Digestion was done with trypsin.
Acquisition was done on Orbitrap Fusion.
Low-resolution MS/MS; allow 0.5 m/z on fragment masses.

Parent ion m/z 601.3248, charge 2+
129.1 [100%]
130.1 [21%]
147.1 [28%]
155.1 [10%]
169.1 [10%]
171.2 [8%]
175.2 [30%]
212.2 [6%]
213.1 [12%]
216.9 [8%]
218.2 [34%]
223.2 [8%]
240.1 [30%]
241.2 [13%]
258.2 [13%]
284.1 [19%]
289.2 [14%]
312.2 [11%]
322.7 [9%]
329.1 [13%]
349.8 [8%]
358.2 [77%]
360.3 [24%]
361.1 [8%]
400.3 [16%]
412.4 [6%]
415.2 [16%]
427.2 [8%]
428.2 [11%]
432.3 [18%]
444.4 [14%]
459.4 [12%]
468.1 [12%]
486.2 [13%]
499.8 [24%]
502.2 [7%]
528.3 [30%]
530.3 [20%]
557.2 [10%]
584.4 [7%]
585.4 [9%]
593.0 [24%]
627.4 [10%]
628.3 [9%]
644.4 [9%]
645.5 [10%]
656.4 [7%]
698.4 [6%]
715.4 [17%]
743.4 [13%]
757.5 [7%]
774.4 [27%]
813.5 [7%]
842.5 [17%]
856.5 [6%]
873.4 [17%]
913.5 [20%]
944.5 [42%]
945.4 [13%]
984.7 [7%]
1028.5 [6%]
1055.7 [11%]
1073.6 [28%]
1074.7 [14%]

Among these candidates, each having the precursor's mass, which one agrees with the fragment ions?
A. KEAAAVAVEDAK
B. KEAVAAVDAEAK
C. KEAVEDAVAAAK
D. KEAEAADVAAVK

(C)
Totals of matched b and y ions: 11 for A, 13 for B, 21 for C and 10 for D.

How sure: 99%
What each peak is:
* 147.1 = y1
* 218.2 = y2
* 289.2 = y3
* 360.3 = y4
* 459.4 = y5
* 530.3 = y6
* 645.5 = y7
* 774.4 = y8
* 873.4 = y9
* 944.5 = y10
* 1073.6 = y11
* 258.2 = b2
* 329.1 = b3
* 428.2 = b4
* 557.2 = b5
* 743.4 = b7
* 842.5 = b8
* 913.5 = b9
* 984.7 = b10
* 129.1 = y1-H2O
* 856.5 = y9-NH3
* 240.1 = b2-H2O
* 312.2 = b3-NH3
* 400.3 = a4
* 528.3 = b11++ or y11-H2O++
* 361.1 = y4 isotope
* 945.4 = y10 isotope
* 1074.7 = y11 isotope